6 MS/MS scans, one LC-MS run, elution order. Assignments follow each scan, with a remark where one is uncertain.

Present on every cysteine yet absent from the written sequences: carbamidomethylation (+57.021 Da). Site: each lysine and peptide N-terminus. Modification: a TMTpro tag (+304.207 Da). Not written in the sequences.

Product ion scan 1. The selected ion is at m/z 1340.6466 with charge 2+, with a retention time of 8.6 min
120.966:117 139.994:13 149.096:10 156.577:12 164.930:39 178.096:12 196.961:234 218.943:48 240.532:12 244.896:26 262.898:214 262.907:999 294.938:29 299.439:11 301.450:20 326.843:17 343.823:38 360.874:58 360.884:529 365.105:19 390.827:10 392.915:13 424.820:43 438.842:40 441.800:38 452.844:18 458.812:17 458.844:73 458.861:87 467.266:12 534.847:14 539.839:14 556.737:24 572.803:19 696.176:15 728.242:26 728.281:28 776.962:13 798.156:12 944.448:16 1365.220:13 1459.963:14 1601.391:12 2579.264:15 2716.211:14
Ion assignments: -
Proposed peptide: unknown

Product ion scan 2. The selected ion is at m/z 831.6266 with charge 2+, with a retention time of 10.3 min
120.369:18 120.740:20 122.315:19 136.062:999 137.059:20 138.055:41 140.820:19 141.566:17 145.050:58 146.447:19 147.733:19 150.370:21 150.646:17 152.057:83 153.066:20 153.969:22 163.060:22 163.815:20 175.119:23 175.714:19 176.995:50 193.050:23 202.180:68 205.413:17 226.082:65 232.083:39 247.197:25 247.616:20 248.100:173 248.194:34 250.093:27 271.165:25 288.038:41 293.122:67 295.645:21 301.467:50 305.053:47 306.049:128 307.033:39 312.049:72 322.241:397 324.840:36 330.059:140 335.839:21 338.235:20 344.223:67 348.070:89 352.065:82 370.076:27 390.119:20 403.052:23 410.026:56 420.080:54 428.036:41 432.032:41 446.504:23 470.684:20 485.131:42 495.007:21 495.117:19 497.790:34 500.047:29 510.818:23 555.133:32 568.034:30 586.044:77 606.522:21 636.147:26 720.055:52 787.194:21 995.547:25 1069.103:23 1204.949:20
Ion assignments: -
Proposed peptide: unknown

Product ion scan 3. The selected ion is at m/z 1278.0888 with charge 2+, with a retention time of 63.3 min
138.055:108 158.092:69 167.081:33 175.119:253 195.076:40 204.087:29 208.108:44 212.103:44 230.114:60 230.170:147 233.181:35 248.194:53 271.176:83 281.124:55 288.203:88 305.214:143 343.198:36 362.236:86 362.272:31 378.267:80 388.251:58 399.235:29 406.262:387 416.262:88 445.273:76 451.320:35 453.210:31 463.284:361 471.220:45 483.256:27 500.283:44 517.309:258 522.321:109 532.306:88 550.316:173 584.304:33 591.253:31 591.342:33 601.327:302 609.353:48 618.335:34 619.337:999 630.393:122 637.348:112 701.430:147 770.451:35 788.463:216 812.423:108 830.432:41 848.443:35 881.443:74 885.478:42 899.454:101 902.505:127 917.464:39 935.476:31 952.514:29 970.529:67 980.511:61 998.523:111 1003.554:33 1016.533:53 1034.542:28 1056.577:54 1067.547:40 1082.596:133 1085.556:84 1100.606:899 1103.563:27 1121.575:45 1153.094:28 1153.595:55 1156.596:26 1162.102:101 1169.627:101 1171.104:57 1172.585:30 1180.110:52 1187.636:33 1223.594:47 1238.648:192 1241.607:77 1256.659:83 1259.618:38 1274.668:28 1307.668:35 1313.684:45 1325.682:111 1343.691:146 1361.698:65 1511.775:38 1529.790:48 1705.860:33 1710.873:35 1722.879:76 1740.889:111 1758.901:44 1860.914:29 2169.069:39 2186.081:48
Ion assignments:
158.09: y1-NH3
175.12: y1
212.10: internal PN
230.11: internal TQ
271.18: y2-NH3
288.20: y2
305.21: whole tag
343.20: internal ITQ
378.27: a1
399.24: y3-NH3
406.26: b1
416.26: y3
445.27: b2-H2O
463.28: b2
471.22: internal PTNSA
500.28: y4-NH3
517.31: y4
522.32: a3
532.31: b3-H2O
550.32: b3
584.30: internal PTNSAI
619.34: b4-H3PO4
630.39: y5
701.43: y6
770.45: y7-H2O
788.46: y7
830.43: b6-H3PO4
885.48: y8-NH3
902.51: y8
917.46: b7-H3PO4
1003.55: y9
1016.53: b8-H3PO4
1082.60: y10-H2O
1100.61: y10
1103.56: b9-H3PO4
1169.63: y11-H3PO4
1256.66: y12-H3PO4
1343.69: y13-H3PO4
1529.79: y15-H3PO4
1740.89: y17-H3PO4
Proposed peptide: TGSS(ph)PNSVSSS(ph)PTNSAITQLR (confidence 55%); else TGSSPNSVS(ph)SS(ph)PTNSAITQLR (confidence 15%); else TGSS(ph)PNSVSS(ph)SPTNSAITQLR (confidence 10%); else TGSSPNS(ph)VSSS(ph)PTNSAITQLR (confidence 5%)
Taxon: Mus musculus

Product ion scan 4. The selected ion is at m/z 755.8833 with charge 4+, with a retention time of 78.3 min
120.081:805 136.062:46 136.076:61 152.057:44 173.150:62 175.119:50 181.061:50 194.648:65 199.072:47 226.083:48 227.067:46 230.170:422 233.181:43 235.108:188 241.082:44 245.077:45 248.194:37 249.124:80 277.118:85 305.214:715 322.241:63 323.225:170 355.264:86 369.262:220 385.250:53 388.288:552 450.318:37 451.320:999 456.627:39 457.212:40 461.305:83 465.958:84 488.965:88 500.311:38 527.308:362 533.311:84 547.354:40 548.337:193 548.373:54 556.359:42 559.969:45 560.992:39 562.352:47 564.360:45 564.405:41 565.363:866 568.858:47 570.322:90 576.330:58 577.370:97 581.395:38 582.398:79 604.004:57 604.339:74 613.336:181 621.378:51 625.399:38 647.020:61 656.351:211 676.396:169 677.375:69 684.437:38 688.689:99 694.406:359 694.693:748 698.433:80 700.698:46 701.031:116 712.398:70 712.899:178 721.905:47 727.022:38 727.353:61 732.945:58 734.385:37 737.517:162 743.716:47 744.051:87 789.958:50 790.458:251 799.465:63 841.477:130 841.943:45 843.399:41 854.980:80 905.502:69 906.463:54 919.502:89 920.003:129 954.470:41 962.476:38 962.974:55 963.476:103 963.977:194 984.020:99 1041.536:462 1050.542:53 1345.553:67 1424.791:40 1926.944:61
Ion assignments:
120.08: imm(F)
136.08: imm(Y)
227.07: internal DE-H2O
245.08: internal DE
249.12: internal FE-CO
277.12: internal FE
305.21: whole tag
369.26: b1++
385.25: b4+++
451.32: y1
465.96: b6+++
547.35: y2-H2O
548.34: y2-NH3
559.97: b8+++
565.36: y2
568.86: b4-NH3++
577.37: b4++
625.40: b5-NH3++
676.40: y3-H2O
677.38: y3-NH3
694.41: y3
698.43: b6++
727.35: b12+++
732.95: b7-H3PO4++
737.52: b1
790.46: b8-H3PO4++
841.48: y4
854.98: b9-H3PO4++
919.50: b10-H3PO4++
920.00: b10-H3PO4++ M+1
984.02: b11-H3PO4++
1041.54: b12-H3PO4++
Proposed peptide: KPYRIES(ph)DEEEDFENK (confidence 99%)
Modified residues: phosphorylation on S7
Formula: C111[13C]21H206N25[15N]6O46P
Precursor error: +1.4 ppm
Taxon: Mus musculus
Stretches of unproven order: P2-R4, I5-E6, S7-D8, E9-D12

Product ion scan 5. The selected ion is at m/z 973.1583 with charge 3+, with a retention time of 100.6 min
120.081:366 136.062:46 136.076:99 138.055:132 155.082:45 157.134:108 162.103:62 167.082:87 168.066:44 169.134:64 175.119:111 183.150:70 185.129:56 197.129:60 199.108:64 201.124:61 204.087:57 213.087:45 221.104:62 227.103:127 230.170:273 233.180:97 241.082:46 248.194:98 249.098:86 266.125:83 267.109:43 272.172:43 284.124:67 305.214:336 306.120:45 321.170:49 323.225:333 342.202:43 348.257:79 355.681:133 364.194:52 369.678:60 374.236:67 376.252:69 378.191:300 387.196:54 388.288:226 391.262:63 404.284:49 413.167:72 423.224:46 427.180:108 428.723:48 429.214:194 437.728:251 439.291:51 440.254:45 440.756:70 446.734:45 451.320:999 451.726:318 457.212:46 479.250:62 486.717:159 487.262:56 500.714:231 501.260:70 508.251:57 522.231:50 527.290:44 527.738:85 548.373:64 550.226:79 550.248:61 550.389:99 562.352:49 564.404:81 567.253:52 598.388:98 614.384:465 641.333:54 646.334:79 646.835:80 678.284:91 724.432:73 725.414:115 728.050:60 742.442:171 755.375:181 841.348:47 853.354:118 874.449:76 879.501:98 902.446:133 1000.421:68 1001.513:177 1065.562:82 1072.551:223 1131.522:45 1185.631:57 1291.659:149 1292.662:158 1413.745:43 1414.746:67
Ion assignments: -
Proposed peptide: unidentified

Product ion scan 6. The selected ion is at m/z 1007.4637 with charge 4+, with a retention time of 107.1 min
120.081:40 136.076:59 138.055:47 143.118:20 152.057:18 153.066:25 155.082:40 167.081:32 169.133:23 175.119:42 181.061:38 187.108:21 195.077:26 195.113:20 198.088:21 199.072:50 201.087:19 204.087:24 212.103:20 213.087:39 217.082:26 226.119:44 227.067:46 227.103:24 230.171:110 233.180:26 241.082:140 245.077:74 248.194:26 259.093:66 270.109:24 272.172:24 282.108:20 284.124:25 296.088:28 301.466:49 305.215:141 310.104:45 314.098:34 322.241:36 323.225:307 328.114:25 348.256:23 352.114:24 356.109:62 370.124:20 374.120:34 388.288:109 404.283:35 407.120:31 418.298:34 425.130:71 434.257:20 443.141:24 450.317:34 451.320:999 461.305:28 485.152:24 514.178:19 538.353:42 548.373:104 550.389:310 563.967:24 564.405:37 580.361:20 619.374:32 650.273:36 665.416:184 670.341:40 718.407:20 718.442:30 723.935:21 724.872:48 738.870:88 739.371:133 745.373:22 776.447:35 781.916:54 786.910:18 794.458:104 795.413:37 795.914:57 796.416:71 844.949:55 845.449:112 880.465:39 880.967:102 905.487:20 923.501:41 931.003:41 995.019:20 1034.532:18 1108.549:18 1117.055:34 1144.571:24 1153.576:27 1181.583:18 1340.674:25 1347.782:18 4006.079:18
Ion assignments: -
Proposed peptide: no peptide assigned

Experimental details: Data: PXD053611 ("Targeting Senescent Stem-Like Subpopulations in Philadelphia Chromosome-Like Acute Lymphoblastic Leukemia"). Species: Mus musculus. The sample: run type: fraction series; material: leukemia cells from xenograft; health: CRLF2-rearranged Ph-like B-cell acute lymphoblastic leukemia; treatment: ruxolitinib in vivo; extract: TiO2 phosphopeptide enrichment; mixed channels: ruxolitinib 0, 3, 7, 28, 56 days in two xenograft models; fraction: 15. Protease used: trypsin. Instrument: Q Exactive HF, HCD.